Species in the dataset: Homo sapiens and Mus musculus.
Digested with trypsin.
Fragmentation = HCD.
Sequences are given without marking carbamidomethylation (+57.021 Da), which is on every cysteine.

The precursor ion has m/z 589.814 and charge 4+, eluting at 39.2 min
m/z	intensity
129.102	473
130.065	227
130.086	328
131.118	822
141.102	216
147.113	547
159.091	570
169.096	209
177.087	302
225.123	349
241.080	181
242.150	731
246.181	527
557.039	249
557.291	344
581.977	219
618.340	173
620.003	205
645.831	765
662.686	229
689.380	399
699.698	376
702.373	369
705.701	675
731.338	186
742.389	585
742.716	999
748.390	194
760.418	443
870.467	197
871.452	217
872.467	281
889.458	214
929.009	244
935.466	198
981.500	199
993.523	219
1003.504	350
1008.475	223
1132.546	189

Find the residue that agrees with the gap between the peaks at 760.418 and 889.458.
The spacing comes out at 129.040. That corresponds to glutamate (E), residue mass 129.043.

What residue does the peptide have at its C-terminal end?
That is lysine (K).

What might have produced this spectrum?
IQEELTRLQIENEAAKDEVK (near certain, 99%)

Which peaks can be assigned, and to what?
147.113 -> y1, 246.181 -> y2, 618.340 -> y5, 689.380 -> y6, 760.418 -> y7, 889.458 -> y8, 1003.504 -> y9, 1132.546 -> y10, 872.467 -> y15^2, 581.977 -> y15^3, 929.009 -> y16^2, 993.523 -> y17^2, 662.686 -> y17^3, 705.701 -> y18^3, 748.390 -> y19^3, 242.150 -> b2, 870.467 -> b7, 129.102 -> y1-18, 130.086 -> y1-17, 871.452 -> y8-18, 225.123 -> b2-17

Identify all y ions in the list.
y1, y2, y5, y6, y7, y8, y9, y10, y15, y16, y17, y18 and y19.

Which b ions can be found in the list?
b2 and b7.

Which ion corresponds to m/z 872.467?
Ion: y15^2. m/z: 872.467. Corresponds to the last 15 residues (TRLQIENEAAKDEVK), charge 2+.